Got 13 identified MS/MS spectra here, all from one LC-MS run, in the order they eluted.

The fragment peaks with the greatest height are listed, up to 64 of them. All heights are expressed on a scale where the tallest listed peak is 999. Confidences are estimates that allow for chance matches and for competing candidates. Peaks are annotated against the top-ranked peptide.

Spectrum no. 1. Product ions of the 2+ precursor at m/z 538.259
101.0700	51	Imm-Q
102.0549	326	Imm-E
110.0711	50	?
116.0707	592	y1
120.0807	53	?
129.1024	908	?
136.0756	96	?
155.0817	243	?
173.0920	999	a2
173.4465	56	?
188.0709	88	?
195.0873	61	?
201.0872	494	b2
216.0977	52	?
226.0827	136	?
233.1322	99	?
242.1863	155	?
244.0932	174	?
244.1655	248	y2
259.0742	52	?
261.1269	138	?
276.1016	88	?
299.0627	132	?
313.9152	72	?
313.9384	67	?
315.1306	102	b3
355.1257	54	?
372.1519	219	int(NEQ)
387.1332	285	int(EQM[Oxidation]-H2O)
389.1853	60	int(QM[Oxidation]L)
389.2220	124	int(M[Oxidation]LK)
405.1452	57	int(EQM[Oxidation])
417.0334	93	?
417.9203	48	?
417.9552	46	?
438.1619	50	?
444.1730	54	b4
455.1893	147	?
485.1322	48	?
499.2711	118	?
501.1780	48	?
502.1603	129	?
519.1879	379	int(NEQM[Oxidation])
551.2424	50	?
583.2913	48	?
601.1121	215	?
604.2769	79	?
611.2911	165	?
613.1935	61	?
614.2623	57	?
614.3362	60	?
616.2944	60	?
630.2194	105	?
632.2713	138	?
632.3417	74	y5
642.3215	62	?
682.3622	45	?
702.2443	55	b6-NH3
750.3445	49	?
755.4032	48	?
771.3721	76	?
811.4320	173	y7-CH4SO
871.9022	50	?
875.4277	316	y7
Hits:
1. AENEQM[Oxidation]LKP | near certain
Chemical formula: C44H74N12O17S
Order not fixed by the main ion series: A1-E2, Q5-L7

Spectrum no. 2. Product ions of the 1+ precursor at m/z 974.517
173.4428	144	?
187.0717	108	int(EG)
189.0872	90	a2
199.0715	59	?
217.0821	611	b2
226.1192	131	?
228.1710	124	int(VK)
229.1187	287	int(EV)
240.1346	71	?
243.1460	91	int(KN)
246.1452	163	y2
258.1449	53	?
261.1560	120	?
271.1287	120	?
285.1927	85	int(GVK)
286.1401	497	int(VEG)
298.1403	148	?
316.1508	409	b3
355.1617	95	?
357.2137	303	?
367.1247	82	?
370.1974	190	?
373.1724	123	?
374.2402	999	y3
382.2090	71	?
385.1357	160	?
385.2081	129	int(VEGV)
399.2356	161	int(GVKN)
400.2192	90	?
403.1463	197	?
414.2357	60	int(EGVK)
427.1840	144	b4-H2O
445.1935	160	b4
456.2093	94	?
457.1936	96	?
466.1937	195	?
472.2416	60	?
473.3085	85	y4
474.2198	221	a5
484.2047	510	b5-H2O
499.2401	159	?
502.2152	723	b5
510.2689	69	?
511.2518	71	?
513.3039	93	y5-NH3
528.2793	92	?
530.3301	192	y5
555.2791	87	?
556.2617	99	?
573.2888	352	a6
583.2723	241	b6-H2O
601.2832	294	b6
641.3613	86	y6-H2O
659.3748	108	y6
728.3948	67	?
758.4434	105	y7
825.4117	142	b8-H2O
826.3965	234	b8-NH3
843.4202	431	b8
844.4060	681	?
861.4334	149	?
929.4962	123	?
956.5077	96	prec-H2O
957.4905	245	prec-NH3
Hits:
1. SEVEGVKNI | near certain
Chemical formula: C41H71N11O16
Order not fixed by the main ion series: S1-E2

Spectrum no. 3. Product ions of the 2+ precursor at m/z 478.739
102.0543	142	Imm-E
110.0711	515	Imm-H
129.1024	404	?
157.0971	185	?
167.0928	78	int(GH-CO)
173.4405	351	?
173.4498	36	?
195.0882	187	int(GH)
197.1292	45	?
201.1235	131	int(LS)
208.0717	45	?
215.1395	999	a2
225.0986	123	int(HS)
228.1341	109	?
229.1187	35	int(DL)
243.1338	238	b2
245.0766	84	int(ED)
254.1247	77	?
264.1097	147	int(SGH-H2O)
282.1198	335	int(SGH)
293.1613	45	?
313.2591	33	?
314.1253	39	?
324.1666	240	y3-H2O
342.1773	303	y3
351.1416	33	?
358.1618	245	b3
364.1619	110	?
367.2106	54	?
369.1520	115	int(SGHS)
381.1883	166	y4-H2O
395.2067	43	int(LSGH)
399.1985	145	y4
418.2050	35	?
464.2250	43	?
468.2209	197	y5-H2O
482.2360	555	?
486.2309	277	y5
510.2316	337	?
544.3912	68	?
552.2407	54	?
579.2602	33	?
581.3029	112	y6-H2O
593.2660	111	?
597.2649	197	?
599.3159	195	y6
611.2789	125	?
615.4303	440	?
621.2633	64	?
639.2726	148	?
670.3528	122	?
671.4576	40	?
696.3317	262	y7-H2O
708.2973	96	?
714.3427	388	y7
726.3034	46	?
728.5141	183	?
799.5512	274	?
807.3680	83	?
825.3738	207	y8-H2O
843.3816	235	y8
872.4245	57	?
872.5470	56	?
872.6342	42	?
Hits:
1. LEDLSGHSV | near certain
Chemical formula: C40H65N11O16
Order not fixed by the main ion series: H7-V9

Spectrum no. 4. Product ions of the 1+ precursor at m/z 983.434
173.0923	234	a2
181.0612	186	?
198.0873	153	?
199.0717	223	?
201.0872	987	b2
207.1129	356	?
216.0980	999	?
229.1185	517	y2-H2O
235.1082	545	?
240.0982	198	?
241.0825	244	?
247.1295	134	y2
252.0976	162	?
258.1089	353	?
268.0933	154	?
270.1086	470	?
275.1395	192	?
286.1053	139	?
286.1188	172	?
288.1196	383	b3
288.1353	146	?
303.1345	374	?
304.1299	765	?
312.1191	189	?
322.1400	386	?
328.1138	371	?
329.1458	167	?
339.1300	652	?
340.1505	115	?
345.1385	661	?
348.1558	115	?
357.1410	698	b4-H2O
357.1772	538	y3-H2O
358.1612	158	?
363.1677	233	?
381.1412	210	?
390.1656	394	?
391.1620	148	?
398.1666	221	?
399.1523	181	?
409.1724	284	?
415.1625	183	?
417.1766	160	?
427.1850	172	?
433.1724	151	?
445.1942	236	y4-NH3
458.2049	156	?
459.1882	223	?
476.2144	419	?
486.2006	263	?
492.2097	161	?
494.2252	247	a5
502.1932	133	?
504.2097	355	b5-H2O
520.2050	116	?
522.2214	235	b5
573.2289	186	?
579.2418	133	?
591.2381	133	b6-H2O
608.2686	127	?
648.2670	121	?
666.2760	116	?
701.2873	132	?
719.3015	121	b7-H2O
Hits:
1. AESSFSQEV | near certain
Chemical formula: C41H62N10O18
Order not fixed by the main ion series: A1-E2, S4-F5, S6-Q7, E8-V9

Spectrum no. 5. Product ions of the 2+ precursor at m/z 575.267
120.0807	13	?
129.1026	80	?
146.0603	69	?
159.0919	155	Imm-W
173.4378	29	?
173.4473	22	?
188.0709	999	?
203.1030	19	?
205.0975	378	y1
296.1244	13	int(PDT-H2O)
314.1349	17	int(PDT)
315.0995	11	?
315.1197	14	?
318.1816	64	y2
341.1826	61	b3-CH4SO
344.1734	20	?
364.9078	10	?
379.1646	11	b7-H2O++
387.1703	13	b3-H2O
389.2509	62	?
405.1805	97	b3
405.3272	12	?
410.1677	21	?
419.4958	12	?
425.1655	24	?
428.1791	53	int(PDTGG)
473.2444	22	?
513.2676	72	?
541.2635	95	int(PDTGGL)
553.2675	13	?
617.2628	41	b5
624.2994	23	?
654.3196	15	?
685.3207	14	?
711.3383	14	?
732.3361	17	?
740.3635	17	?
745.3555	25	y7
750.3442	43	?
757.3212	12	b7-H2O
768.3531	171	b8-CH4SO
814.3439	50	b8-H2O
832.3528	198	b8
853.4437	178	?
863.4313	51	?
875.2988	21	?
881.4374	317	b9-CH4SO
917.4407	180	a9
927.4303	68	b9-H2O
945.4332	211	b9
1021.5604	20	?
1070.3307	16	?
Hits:
1. KEM[Oxidation]PDTGGLW | very likely
Chemical formula: C50H76N12O17S
Order not fixed by the main ion series: K1-M3, P4-D5, T6-G8

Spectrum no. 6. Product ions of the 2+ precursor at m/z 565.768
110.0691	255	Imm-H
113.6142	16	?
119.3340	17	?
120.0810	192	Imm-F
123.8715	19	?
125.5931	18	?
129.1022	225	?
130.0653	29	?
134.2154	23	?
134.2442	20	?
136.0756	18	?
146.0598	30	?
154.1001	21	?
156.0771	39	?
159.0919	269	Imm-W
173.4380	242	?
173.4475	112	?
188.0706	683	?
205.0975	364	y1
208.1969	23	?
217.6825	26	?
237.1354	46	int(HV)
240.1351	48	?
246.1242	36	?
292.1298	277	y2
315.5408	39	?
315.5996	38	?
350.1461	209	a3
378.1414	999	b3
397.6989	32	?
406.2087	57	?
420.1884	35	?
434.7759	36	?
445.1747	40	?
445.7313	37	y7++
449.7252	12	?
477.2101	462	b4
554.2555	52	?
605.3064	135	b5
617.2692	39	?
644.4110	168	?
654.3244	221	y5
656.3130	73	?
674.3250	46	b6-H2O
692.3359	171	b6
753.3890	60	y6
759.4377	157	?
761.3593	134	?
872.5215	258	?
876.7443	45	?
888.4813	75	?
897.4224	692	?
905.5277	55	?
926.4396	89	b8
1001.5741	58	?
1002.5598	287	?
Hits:
1. [Gln->pyro-Glu]-QEHVKSFSW | near certain
Chemical formula: C53H71N13O15
Order not fixed by the main ion series: Q1-E2

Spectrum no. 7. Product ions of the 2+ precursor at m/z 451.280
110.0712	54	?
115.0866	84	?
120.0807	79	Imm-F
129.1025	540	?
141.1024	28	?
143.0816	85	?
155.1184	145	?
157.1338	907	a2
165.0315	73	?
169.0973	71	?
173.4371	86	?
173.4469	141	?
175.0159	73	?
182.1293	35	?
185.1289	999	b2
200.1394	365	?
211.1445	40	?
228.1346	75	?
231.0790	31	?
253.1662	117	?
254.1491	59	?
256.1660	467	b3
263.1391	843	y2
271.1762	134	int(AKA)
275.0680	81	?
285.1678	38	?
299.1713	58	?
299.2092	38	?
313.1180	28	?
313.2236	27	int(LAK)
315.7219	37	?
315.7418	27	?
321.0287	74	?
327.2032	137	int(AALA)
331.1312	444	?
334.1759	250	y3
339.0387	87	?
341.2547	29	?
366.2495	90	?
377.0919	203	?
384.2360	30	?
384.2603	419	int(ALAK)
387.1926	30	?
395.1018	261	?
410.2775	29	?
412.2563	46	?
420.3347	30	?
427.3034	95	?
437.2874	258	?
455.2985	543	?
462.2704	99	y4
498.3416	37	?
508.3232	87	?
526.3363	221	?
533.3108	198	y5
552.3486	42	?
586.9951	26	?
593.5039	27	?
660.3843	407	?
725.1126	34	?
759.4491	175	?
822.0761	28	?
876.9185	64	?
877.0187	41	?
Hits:
1. LAALAKAPF | near certain
Chemical formula: C44H72N10O10
Order not fixed by the main ion series: L1-A2, P8-F9

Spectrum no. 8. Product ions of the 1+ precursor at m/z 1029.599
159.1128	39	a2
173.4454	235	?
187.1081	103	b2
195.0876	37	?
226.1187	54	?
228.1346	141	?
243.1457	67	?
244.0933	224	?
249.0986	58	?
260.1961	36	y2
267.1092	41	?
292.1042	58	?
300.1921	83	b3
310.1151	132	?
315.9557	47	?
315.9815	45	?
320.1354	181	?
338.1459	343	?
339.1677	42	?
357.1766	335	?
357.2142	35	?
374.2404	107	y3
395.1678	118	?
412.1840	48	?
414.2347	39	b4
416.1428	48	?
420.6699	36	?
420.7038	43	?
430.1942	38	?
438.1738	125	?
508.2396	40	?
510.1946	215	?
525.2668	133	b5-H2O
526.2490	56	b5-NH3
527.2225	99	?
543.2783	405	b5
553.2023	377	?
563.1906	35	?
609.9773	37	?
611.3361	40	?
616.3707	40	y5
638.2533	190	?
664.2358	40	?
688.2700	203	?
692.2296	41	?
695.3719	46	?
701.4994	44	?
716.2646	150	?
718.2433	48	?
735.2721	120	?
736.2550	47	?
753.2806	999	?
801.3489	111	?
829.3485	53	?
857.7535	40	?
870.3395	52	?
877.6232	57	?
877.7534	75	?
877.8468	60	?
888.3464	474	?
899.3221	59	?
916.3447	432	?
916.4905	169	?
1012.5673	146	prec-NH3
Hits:
1. SVINEINKI | very likely
Chemical formula: C45H80N12O15
Order not fixed by the main ion series: S1-V2, K8-I9

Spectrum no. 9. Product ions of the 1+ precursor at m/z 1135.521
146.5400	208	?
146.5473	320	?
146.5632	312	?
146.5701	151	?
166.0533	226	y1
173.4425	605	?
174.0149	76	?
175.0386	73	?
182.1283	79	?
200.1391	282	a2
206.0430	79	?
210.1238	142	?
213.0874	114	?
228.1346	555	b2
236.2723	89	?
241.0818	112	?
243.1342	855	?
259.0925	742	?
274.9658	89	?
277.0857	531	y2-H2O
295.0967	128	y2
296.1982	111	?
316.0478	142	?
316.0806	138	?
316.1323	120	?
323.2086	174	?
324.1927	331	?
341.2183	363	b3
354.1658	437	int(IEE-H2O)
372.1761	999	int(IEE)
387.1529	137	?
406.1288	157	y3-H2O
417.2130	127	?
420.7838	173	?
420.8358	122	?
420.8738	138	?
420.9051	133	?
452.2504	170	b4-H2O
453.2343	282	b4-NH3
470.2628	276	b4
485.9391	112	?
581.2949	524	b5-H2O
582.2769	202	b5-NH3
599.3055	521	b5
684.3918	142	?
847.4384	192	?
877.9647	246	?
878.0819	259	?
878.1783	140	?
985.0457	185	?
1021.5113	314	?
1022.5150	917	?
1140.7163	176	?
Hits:
1. QVIEEIEEM[Oxidation] | near certain
Chemical formula: C47H78N10O20S
Order not fixed by the main ion series: Q1-V2, I6-E7

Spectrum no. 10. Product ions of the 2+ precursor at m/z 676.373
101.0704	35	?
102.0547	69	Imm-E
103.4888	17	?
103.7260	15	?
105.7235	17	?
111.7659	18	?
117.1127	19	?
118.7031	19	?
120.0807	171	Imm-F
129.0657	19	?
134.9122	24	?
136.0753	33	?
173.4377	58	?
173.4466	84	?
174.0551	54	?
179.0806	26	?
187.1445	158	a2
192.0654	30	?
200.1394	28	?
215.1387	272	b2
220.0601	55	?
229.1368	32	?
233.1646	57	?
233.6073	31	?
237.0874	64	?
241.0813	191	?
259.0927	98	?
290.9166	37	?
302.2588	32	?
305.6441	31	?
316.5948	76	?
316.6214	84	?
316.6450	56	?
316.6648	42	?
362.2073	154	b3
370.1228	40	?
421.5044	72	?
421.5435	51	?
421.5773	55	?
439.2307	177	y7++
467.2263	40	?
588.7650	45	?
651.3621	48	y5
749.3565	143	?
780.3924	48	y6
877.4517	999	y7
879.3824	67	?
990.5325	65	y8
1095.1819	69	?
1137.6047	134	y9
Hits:
1. TLFIPENSFRK | near certain
Chemical formula: C63H98N16O17
Order not fixed by the main ion series: T1-L2, N7-K11

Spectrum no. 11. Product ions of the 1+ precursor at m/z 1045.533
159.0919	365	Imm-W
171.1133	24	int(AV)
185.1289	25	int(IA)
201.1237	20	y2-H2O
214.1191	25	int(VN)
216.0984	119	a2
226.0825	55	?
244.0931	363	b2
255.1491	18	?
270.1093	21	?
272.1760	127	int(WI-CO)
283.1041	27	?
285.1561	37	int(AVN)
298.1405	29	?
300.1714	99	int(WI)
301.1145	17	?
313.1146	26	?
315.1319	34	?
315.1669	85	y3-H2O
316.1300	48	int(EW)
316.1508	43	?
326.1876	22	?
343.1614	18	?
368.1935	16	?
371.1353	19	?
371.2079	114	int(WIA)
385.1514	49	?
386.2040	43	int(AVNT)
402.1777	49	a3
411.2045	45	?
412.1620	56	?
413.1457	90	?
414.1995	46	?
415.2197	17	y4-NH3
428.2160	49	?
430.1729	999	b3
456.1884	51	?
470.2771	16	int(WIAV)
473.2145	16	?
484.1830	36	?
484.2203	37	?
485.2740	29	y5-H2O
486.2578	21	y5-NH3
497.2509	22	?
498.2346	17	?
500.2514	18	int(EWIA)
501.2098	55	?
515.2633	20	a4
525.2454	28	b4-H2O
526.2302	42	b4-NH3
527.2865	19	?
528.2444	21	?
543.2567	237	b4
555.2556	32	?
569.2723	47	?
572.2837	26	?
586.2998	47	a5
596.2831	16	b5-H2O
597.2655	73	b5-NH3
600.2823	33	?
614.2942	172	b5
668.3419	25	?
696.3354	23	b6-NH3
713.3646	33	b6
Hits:
1. NEWIAVNTV | near certain
Chemical formula: C47H72N12O15
Order not fixed by the main ion series: N1-E2, N7-V9

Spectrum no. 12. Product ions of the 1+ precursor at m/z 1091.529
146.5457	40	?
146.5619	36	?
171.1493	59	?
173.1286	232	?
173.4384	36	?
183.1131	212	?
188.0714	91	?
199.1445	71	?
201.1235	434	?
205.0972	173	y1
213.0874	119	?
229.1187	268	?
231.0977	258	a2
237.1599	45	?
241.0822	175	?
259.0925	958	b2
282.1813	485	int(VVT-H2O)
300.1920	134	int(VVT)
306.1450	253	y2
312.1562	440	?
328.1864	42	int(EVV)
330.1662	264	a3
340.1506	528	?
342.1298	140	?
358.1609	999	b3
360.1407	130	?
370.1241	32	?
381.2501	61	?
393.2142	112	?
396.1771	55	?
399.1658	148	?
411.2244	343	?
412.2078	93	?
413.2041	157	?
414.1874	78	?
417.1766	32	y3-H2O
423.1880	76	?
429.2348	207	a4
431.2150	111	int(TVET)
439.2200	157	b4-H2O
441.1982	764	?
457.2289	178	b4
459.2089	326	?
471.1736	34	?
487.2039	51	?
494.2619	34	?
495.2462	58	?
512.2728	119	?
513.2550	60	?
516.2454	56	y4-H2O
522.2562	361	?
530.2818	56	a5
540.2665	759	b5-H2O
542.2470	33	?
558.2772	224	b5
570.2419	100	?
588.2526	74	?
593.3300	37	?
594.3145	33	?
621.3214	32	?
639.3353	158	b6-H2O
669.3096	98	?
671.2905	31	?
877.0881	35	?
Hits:
1. EEVVTVETW | near certain
Chemical formula: C49H74N10O18
Order not fixed by the main ion series: V6-E7

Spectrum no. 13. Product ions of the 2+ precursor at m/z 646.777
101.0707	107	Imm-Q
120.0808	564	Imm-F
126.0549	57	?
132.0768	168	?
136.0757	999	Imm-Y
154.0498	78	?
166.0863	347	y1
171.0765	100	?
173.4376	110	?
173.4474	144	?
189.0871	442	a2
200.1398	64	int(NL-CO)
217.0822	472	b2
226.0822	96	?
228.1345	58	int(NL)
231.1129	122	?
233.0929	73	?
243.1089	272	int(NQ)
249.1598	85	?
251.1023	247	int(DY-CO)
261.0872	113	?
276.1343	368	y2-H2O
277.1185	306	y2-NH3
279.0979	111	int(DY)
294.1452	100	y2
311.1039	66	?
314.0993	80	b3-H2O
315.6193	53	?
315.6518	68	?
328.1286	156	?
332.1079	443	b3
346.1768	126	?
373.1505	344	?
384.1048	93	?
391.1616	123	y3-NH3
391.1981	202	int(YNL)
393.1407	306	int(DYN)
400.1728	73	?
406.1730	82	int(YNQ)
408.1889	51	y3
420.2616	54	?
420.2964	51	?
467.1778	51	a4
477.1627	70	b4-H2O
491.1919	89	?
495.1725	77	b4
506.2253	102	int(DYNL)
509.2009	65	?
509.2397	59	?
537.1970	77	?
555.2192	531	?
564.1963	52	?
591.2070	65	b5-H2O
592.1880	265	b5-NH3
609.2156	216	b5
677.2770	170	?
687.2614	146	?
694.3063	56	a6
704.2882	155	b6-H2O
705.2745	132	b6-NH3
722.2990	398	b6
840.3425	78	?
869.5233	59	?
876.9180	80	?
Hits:
1. SEDYNLYNQF | near certain
Chemical formula: C58H77N13O21
Order not fixed by the main ion series: S1-E2

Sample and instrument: Origin (species): Homo sapiens. The peptides under study were measured in the absence of a protease digestion step. Instrument = Orbitrap Fusion.